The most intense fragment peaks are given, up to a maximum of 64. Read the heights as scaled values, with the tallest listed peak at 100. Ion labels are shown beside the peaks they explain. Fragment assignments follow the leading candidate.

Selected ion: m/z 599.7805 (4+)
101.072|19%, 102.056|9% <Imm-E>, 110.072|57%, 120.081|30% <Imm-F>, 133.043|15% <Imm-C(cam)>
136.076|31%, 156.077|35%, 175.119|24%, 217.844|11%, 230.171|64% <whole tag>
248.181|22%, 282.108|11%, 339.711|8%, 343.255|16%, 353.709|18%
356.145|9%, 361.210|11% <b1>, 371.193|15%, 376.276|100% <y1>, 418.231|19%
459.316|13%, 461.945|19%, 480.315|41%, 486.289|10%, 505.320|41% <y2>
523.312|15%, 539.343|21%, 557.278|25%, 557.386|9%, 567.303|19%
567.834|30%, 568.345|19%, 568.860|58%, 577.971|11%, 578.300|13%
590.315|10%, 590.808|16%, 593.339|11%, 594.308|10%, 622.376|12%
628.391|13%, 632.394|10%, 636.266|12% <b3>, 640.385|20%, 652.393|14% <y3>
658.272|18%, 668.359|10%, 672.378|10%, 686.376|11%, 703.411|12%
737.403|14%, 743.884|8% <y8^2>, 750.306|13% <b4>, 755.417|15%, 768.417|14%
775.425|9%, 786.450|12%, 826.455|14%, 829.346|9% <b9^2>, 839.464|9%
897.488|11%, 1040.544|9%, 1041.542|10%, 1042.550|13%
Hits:
  (tmt)-MC(cam)DNC(cam)C(cam)K(tmt)DDSFEK(tmt) [high]
Mods: a TMT 6/10/11-plex tag on the N-terminus, carbamidomethylation on C2, carbamidomethylation on C5, carbamidomethylation on C6, a TMT 6/10/11-plex tag on K7 and a TMT 6/10/11-plex tag on K13
Formula: C89[13C]12H161N22[15N]3O33S4
Calculated monoisotopic mass: 2395.0885 Da
Mass error: +1.8 ppm
Bond coverage: 8 of 12
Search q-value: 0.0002
Observed mass: 2395.093 Da

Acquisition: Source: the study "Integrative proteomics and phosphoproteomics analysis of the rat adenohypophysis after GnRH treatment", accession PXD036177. Derived from Rattus norvegicus. Experimental condition: material: adenohypophysis; multiplexed conditions: negative control and GnRH (gonadorelin) treated. Protease for the digest: trypsin. Spectra were acquired by HCD fragmentation; the instrument was Q Exactive HF.